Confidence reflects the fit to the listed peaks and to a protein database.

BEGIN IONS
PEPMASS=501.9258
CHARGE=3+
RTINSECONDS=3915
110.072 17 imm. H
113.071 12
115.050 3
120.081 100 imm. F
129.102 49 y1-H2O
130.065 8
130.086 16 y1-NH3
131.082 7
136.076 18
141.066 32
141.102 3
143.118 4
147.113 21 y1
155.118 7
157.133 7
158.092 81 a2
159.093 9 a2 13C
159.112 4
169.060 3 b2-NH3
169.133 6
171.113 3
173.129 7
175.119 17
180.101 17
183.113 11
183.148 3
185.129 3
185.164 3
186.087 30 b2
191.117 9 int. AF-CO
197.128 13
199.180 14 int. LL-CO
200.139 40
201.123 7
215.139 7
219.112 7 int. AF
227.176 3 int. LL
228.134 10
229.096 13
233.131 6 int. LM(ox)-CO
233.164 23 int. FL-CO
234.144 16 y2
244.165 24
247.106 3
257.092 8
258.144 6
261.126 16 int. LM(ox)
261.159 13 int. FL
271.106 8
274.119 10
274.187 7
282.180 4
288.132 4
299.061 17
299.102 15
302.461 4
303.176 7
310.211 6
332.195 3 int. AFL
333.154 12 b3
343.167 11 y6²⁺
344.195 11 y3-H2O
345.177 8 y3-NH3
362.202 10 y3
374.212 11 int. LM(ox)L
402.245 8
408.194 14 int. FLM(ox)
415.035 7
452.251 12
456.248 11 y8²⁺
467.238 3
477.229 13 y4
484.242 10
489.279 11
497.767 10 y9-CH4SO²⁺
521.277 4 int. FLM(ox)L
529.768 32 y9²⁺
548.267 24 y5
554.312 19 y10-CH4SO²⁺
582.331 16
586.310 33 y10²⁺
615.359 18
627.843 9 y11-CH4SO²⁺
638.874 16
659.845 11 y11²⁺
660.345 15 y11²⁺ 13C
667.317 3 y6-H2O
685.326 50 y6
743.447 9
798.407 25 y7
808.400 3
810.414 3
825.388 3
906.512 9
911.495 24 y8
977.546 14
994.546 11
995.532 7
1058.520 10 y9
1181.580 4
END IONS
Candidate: NAFLM(ox)LLHADQSK
Certainty: confident, 99%
Molecular formula: C66H106N18O20S | Calculated monoisotopic mass: 1502.7551 Da | Mass error: +0.3 ppm | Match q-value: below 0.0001 | Protein match: Coatomer subunit beta (100114081, A0A7M7GBU4) | Location: 193-205 | Protein's organism: Nasonia vitripennis | Measured neutral mass: 1502.756 Da | Stretches of unproven order: N1-A2

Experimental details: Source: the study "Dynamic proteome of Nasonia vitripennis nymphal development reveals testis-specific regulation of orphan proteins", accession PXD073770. The sample was prepared from Nasonia vitripennis. The digesting enzyme was trypsin. Spectra from Q Exactive HF.